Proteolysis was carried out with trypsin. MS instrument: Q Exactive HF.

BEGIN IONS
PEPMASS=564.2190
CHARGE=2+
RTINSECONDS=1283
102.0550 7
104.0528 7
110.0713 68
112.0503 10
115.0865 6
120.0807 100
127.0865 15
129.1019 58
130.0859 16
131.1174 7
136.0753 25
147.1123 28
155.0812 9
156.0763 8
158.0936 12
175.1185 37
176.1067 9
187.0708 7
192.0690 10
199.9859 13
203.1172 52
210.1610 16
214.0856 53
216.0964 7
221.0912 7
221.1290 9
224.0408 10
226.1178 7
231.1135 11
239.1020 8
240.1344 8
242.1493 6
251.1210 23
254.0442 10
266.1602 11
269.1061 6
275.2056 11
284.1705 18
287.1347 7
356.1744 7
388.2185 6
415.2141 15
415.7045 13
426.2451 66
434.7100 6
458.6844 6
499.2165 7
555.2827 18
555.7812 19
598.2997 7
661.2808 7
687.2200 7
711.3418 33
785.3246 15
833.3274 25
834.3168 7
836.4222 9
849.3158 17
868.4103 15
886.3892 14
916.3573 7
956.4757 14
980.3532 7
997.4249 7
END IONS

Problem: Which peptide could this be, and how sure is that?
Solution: {"FM[+15.9949]GDMDMHK": "90%", "FMGDM[+15.9949]DMHK": "5%"}
Positional isomers that this scan does not fully resolve.

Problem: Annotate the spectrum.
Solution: 147.1123 = y1, 284.1705 = y2, 415.2141 = y3, 661.2808 = y5, 833.3274 = y7, 980.3532 = y8, 129.1019 = y1-H2O, 130.0859 = y1-NH3, 266.1602 = y2-H2O, 916.3573 = y8-CH4SO, 231.1135 = b2-CH4SO, 104.0528 = immonium M, 110.0713 = immonium H, 120.0807 = immonium F

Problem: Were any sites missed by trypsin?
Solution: Zero missed sites.

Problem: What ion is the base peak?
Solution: mz=120.0807; ion=immonium F; description=the immonium ion of phenylalanine

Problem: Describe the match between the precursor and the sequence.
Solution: The theoretical value, m/z 564.2196, yields a relative error of -1.0 ppm.